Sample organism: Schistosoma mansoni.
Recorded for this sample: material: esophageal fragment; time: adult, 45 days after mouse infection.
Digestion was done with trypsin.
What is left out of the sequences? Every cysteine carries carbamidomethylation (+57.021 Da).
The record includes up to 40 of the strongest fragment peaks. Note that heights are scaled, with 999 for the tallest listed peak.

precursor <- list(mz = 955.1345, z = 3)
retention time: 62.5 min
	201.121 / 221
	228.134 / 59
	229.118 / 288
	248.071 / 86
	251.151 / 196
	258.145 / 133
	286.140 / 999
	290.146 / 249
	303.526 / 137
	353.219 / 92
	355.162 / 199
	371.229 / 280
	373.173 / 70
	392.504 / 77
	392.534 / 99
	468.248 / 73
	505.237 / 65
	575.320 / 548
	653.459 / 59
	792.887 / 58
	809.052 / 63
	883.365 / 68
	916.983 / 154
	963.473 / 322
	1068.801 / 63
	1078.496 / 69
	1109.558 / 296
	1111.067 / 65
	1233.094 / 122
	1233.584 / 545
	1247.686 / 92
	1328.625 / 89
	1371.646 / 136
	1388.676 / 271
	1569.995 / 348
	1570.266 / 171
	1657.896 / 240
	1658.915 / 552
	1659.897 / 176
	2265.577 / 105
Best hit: IDGLSCGVNDAIFIPGRDSIVTGSEDR
Confidence in the match: 90%
Modified residues: only the fixed ones | Formula: C120H195N35O44S | Share of listed intensity explained: 47% | Backbone bonds with an ion: 9 of 26 | Precursor neutral mass: 2862.382 Da | Order not shown by the fragments: I1-D2, S5-C6, G7-D10, A11-I14, P15-R17, S19-E25, D26-R27
Interpreted peaks: 286.140 [b3]; 963.473 [y9]; 1109.558 [y21^2]; 229.118 [b2]; 371.229 [IVTG internal]; 1388.676 [y13]; 290.146 [y2]; 201.121 [a2]; 916.983 [y17^2]; 1371.646 [y13-NH3]; 258.145 [a3]; 1233.094 [y23^2]; 248.071 [SC internal]; 468.248 [b5-H2O]; 373.173 [DGLS internal]; 1078.496 [y10]